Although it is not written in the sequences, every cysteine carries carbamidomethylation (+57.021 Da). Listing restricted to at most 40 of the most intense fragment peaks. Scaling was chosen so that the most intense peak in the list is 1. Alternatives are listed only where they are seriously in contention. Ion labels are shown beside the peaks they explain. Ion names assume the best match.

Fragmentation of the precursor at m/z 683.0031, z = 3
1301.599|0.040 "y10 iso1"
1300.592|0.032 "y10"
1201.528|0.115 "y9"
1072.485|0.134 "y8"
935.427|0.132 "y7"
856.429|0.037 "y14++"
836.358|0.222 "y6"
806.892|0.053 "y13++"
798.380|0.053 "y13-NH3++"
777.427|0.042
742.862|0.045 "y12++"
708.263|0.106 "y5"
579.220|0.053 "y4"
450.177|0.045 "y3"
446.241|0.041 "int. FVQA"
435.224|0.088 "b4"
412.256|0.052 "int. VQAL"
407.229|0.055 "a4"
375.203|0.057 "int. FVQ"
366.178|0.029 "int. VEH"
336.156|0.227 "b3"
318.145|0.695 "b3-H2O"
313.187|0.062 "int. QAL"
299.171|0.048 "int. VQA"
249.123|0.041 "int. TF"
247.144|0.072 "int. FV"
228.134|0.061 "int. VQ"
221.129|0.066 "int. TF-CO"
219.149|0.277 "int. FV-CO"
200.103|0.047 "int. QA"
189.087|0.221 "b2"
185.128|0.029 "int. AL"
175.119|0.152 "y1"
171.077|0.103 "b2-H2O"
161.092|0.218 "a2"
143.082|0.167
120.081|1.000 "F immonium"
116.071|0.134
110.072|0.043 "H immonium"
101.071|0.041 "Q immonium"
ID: STFVQALVEHVKEECDR
Estimated probability: 99%
PTMs: only the fixed ones
Theoretical neutral mass: 2045.9840 Da
Precursor error: +1.7 ppm
Share of listed intensity explained: 93%
Backbone bonds with an ion: 13 of 16
Protein match: Prosaposin (PSAP, P07602)
Precursor neutral mass: 2045.987 Da
Order taken from the database: S1-T2, A6-L7, C15-D16

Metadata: The sample is from Homo sapiens. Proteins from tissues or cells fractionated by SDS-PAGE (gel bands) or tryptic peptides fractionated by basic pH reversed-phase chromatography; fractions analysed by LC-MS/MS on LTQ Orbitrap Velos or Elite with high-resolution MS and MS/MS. Experimental condition: clinical group: histologically normal; time: adult; material: monocytes; extract: basic reversed-phase peptide fractionation; method: basic reversed-phase fractionation, LTQ Orbitrap Velos; fraction: 24. Fragmentation method: HCD.